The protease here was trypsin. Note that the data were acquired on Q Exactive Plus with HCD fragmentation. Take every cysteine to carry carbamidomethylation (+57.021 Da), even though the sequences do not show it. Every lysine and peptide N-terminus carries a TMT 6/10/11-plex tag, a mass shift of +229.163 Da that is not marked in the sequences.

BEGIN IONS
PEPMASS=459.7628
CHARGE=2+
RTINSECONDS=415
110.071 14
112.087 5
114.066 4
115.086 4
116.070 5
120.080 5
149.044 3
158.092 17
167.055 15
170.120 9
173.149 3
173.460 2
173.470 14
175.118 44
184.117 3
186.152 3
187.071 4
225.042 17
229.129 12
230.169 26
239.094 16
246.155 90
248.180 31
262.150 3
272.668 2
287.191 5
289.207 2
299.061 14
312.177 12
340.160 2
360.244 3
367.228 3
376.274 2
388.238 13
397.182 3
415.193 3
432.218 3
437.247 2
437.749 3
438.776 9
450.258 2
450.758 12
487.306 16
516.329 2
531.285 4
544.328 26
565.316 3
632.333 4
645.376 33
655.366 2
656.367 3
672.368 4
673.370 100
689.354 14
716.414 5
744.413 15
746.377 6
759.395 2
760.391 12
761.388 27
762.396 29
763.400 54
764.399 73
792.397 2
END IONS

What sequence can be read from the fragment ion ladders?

The precursor ion (m/z 459.7628, charge 2+) has a neutral mass of 917.511 Da.

y ladder, read from the C-terminal end, beginning with water plus a proton (19.018):
y1 175.118: +156.100 = R
y2 246.155: +71.037 = A
y(n) 432.218: +186.063 = possibly W, or A + D, or E + G (order not shown)
y(n) 531.285: +99.067 = V
y(n) 632.333: +101.048 = T
Subtract the last y ion from the whole peptide (MH+): 286.19 = G with the terminal +229.16

b ladder from the N-terminus, baseline proton = 1.007:
b1 287.191: +286.184 = G with the terminal +229.16
b2 388.238: +101.047 = T
b3 487.306: +99.068 = V
b4 544.328: +57.022 = G
b5 673.370: +129.042 = E
b6 744.413: +71.043 = A
The last b ion falls 156.09 short of MH+ minus water, which corresponds to R

Answer: the peptide is GTVGEAR, with calculated mass 917.513 Da.

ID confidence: almost certain, 99%
Explained peaks: imm(R-NH3) (112.087), y1-NH3 (158.092), y1 (175.118), internal GE (187.071), y2-NH3 (229.129), intact tag (230.169), y2 (246.155), b1 (287.191), a2 (360.244), b2 (388.238), y4-NH3 (415.193), y4 (432.218), precursor-H2O²⁺ (450.758), b3 (487.306), a4 (516.329), y5 (531.285), b4 (544.328), y6 (632.333), a5 (645.376), b5-H2O (655.366), b5 (673.370), a6 (716.414), b6 (744.413)